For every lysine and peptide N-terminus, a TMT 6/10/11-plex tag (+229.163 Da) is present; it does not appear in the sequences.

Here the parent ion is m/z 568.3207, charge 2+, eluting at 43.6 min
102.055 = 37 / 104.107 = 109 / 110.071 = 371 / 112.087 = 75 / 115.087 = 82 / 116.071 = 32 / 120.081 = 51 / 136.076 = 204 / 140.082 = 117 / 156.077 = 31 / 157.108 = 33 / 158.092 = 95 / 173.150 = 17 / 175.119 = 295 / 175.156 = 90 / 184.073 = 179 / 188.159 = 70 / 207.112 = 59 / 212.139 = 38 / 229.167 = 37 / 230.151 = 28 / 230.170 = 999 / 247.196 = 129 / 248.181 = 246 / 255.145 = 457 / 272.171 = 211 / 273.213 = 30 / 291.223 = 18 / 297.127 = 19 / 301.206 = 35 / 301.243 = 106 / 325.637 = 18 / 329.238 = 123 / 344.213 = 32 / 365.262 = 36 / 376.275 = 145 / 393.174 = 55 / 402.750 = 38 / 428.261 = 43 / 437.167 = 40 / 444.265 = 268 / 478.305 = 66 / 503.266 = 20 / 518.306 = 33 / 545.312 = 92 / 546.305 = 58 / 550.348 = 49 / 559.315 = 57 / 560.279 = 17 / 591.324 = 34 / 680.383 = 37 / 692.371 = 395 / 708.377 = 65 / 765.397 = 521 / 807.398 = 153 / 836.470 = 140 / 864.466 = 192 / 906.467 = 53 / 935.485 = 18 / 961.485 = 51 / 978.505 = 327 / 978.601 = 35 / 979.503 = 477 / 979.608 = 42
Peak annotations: 230.170 cleaved tag; 765.397 b(5); 255.145 y(2)-NH3; 692.371 y(6); 175.119 y(1); 444.265 b(2); 272.171 y(2); 136.076 Imm-Y; 864.466 b(6); 807.398 y(7); 836.470 a(6); 329.238 b(1); 301.243 a(1); 158.092 y(1)-NH3; 545.312 b(3); 112.087 Imm-R-NH3; 708.377 b(4); 559.315 precursor-H2O 2+; 428.261 y(4); 437.167 internal DTYG; 680.383 a(4); 591.324 y(5); 157.108 y(1)-H2O
Best hit: VDTYGVPR, probability 0.99
Elemental formula: C48[13C]4H83N12[15N]O15; Precursor error: +2.8 ppm; Intensity explained: 58%; Cleavages seen: 7 of 7; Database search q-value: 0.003; Organism: Plasmodium falciparum; Observed mass: 1134.627 Da; Specificity: one end was not made by the enzyme; Order not shown by the fragments: none

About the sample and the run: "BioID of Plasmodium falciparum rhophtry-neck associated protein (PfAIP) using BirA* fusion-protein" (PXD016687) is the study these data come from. Species of origin: Plasmodium falciparum. Sample conditions: material: schizont-infected erythrocytes; genotype: PfAIP-2xFKBP-GFP with mCherry-FRB-BirA* ligase; extract: streptavidin enrichment of biotinylated proteins; method: TMT labelling, nanoLC-MS/MS Q Exactive Plus, positive DDA; mixed samples: rapalog-treated and untreated. Proteins were subjected to digestion with trypsin.